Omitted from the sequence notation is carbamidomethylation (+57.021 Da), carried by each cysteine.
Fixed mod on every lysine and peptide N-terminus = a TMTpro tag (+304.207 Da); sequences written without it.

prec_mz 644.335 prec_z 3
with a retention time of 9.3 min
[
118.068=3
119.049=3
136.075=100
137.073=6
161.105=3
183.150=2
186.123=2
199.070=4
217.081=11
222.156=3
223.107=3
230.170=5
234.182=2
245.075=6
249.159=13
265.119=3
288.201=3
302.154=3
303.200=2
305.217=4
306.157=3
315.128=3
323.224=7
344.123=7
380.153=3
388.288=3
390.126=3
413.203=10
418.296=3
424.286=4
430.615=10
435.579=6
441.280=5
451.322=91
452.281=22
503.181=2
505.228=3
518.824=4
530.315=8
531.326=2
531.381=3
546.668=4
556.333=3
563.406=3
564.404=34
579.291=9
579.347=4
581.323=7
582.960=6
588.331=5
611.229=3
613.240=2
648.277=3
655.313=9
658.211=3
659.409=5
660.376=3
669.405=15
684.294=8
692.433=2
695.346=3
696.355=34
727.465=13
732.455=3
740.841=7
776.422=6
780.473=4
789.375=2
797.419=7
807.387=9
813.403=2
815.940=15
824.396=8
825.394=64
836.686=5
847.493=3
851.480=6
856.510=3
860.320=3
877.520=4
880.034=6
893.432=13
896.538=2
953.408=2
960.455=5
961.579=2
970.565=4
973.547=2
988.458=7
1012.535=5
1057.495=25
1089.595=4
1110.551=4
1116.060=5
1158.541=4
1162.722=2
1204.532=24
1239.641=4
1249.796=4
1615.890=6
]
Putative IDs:
* FEDEYSEYLK, probability 99%
Modifications: only the fixed ones
Elemental formula: C77[13C]14H133N13[15N]4O28
Calculated monoisotopic mass: 1929.9857 Da
Explained intensity: 52%
Bond coverage: 9 of 9
Source protein: Peptidyl-prolyl cis-trans isomerase-like 3 (PPIL3, Q9H2H8)
Location: 71-80
Observed mass: 1929.983 Da
Order not shown by the fragments: none
Matched peaks: 451.322 (y1) | 564.404 (y2) | 727.465 (y3) | 856.510 (y4) | 452.281 (b1) | 581.323 (b2) | 696.355 (b3) | 825.394 (b4) | 988.458 (b5) | 1204.532 (b7) | 807.387 (b4-H2O) | 424.286 (a1) | 199.070 (int. SE-H2O) | 217.081 (int. SE) | 245.075 (int. ED) | 136.075 (Y immonium) | 305.217 (whole tag)

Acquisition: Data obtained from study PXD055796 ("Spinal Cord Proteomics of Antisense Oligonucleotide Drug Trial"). The sample was taken from Homo sapiens. Experimental condition: run type: fraction series; material: spinal cord tissue; extract: high-pH reversed-phase peptide fraction; fraction: 57. For digestion, trypsin was used. Instrument and fragmentation method: Orbitrap Astral, HCD.